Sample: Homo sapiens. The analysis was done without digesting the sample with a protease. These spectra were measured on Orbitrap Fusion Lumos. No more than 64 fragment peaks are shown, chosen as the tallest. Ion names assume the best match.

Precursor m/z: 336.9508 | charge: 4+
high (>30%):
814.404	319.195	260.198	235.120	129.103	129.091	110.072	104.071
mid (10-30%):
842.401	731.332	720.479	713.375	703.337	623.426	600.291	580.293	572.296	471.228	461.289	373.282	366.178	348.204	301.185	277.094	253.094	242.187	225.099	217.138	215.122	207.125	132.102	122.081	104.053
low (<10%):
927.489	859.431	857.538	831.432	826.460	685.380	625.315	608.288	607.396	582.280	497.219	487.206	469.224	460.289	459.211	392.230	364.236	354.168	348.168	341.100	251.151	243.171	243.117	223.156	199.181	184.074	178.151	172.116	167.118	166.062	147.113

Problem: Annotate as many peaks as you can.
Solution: 132.102 -> y1, 260.198 -> y2, 373.282 -> y3, 623.426 -> y5, 720.479 -> y6, 857.538 -> y7, 625.315 -> b5, 859.431 -> b7, 242.187 -> y2-H2O, 243.171 -> y2-NH3, 243.117 -> b2-NH3, 471.228 -> b4-NH3, 608.288 -> b5-NH3, 842.401 -> b7-NH3, 831.432 -> a7, 348.204 -> internal-PHI, 364.236 -> internal-HII, 366.178 -> internal-LDH, 461.289 -> internal-PHII, 487.206 -> internal-DHPH, 497.219 -> internal-MLDH, 104.053 -> imm. M, 110.072 -> imm. H

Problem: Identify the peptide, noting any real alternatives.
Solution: KMLDHPHIIKL
Confidence: 0.99

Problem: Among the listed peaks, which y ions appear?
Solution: y1, y2, y3, y5, y6 and y7.

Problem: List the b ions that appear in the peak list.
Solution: b5 and b7.

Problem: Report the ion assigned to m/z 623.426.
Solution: m/z 623.426 corresponds to y5, i.e. the last 5 residues (HIIKL), charge 1+.